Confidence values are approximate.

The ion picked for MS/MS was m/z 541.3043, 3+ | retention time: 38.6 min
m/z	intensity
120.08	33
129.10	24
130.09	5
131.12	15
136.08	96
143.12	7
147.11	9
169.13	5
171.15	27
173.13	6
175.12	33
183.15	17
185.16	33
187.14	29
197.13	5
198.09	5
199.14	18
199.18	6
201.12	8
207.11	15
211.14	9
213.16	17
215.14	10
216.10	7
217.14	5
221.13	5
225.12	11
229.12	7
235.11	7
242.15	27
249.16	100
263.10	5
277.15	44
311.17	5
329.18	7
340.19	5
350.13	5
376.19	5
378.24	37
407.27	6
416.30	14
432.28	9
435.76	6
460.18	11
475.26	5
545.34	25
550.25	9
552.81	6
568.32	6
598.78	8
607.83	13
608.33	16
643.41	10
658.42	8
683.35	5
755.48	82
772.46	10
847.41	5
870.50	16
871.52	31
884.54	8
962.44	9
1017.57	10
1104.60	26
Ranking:
- IYLQSFDPIELKR, firm
PTMs: none
Molecular formula: C76H120N18O21
Monoisotopic mass: 1620.8875 Da
Mass error: +2.2 ppm
Matched intensity: 64%
Backbone bonds with an ion: 9 of 12
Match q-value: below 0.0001
From protein: glycerophosphodiester phosphodiesterase (glpQ, B6EMY9)
Protein's organism: Aliivibrio salmonicida
Observed mass: 1620.891 Da
Peak labels:
mz,ion
120.08,imm F
136.08,imm Y
175.12,y1
183.15,int PI-CO
198.09,int QS-H2O
207.11,int SF-CO
211.14,int PI
216.10,int QS
235.11,int SF
242.15,int LQ
249.16,a2
263.10,int FD
277.15,b2
311.17,int LQS-H2O
329.18,int LQS
340.19,int PIE
350.13,int SFD
378.24,y6++
416.30,y3
435.76,y7++
545.34,y4
552.81,y9++
607.83,y10-H2O++
608.33,y10-NH3++
658.42,y5
755.48,y6
870.50,y7
1017.57,y8
1104.60,y9

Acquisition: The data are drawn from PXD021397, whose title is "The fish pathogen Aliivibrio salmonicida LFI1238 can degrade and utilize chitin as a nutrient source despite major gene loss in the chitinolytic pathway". The sample is from Aliivibrio salmonicida LFI1238. Recorded for this sample: strain: LFI1238; medium: minimal medium with 1% beta-chitin as sole carbon source; time: mid-exponential phase. Protein digestion was performed with trypsin. The measurements used Q Exactive as the mass spectrometer and HCD for fragmentation.